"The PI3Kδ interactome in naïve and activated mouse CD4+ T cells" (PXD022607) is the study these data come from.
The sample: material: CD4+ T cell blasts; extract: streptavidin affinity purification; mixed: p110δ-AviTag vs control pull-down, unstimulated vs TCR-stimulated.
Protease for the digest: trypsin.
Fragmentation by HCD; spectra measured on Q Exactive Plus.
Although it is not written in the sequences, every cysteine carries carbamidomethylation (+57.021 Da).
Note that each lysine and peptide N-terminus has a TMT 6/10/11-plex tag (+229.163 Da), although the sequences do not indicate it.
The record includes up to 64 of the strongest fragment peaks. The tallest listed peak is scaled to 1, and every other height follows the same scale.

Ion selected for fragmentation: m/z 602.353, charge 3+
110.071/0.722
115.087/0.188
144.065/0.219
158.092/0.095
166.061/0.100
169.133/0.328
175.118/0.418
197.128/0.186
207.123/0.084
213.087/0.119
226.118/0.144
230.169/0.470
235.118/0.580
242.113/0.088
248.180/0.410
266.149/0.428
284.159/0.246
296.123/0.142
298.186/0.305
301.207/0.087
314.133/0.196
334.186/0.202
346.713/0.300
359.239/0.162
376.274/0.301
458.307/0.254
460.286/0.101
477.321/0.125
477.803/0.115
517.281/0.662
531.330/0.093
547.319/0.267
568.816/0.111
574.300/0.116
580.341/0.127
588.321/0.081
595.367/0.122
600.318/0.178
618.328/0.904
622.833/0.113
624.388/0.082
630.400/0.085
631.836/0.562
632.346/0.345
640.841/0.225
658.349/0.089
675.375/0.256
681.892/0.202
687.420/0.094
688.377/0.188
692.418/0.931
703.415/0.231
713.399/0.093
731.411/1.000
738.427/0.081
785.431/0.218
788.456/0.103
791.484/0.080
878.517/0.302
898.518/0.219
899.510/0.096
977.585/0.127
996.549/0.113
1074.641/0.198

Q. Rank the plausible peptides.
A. ATDTLPVSVPHVIAR
Confidence: 99%

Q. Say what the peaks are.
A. imm(H) (110.071) | y1-NH3 (158.092) | PV-CO internal (169.133) | y1 (175.118) | PV internal (197.128) | PH-CO internal (207.123) | intact tag (230.169) | PH internal (235.118) | PVS-H2O internal (266.149) | PVS internal (284.159) | y5 2+ (298.186) | b1 (301.207) | VPH internal (334.186) | y6 2+ (346.713) | y3 (359.239) | y4 (458.307) | b3 (517.281) | y5 (595.367) | b4-H2O (600.318) | b4 (618.328) | y6 (692.418) | a5 (703.415) | b5-H2O (713.399) | b5 (731.411) | y7 (791.484) | y8 (878.517) | y9 (977.585) | b8-H2O (996.549) | y10 (1074.641)

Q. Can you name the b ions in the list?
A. b1, b3, b4 and b5.

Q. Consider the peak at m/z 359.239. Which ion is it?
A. m/z 359.239: y3, the last 3 residues (IAR), charge 1+.